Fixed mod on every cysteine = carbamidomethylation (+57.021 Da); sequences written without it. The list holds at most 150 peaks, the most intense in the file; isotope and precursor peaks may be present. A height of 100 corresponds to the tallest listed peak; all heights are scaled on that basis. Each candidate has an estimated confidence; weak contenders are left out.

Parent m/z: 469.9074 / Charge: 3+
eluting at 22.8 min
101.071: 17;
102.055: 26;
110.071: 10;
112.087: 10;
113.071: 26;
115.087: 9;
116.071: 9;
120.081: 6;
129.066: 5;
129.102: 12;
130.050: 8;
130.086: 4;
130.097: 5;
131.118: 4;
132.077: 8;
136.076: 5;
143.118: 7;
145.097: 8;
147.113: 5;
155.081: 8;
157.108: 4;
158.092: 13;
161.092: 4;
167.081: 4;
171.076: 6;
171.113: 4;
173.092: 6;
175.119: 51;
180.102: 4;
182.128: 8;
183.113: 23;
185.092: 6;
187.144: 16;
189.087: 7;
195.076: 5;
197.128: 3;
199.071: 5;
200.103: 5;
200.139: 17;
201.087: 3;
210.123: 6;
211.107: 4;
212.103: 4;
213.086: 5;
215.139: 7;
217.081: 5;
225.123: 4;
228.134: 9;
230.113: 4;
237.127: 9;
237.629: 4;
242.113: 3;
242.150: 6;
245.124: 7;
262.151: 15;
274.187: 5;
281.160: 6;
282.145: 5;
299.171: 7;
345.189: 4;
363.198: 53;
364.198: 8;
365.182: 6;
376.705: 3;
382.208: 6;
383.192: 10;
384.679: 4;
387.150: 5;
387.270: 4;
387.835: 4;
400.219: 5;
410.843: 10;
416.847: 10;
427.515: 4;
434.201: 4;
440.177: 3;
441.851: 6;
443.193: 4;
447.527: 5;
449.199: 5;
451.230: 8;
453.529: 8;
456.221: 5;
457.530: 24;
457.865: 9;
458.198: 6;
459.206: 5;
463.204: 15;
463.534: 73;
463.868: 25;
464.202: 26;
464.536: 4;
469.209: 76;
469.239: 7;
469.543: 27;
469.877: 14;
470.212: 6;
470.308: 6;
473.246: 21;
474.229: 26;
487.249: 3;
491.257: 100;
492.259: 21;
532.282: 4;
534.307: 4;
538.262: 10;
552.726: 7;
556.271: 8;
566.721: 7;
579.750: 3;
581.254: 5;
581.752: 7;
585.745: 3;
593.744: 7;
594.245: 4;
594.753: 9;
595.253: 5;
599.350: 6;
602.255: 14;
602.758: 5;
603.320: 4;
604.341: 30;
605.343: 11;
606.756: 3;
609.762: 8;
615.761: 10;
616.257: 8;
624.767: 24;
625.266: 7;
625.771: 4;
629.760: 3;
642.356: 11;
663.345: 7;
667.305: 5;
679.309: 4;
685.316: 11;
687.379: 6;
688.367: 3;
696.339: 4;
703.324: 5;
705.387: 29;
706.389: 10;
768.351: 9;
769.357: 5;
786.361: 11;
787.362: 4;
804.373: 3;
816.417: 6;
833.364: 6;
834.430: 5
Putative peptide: QVATSSETLQTSR (confidence 99%)
Calculated mass: 1406.7001 Da | Intensity explained: 46% | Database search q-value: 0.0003 | Protein's organism: Sparus aurata | Precursor neutral mass: 1406.700 Da | Order taken from the database: Q1-V2
Assignments: 101.071 a1 | 102.055 E immonium | 112.087 R-NH3 immonium | 143.118 VA-CO internal | 145.097 AT-CO internal | 155.081 AT-H2O internal | 157.108 y1-H2O | 158.092 y1-NH3 | 161.092 TS-CO internal | 171.076 TS-H2O internal | 171.113 VA internal | 173.092 AT internal | 175.119 y1 | 187.144 TL-CO internal | 189.087 TS internal | 197.128 TL-H2O internal | 199.071 SE-H2O internal | 200.139 a2 | 210.123 b2-H2O | 211.107 b2-NH3 | 212.103 QT-H2O internal | 215.139 TL internal | 217.081 SE internal | 228.134 b2 | 230.113 QT internal | 237.127 y4-H2O^2+ | 237.629 y4-H2O^2+ isotope | 242.150 LQ internal | 245.124 y2-NH3 | 262.151 y2 | 281.160 b3-H2O | 282.145 b3-NH3 | 299.171 b3 | 345.189 y3-H2O | 363.198 y3 | 364.198 y3 isotope | 382.208 b4-H2O | 383.192 b4-NH3 | 400.219 b4 | 473.246 y4-H2O | 474.229 y4-NH3 | 487.249 b5 | 491.257 y4 | 492.259 y4 isotope | 556.271 b6-H2O | 604.341 y5 | 605.343 y5 isotope | 685.316 b7-H2O | 687.379 y6-H2O | 688.367 y6-NH3 | 703.324 b7 | 705.387 y6 | 706.389 y6 isotope | 786.361 b8-H2O | 787.362 b8-H2O isotope | 804.373 b8 | 816.417 y7-H2O | 834.430 y7

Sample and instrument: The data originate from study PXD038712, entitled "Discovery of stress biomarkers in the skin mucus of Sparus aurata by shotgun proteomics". The specimen is from Sparus aurata. Sample conditions: material: skin mucus; treatment: hypoxia. The proteins had been digested by trypsin. The experiment used Q Exactive as its mass spectrometer.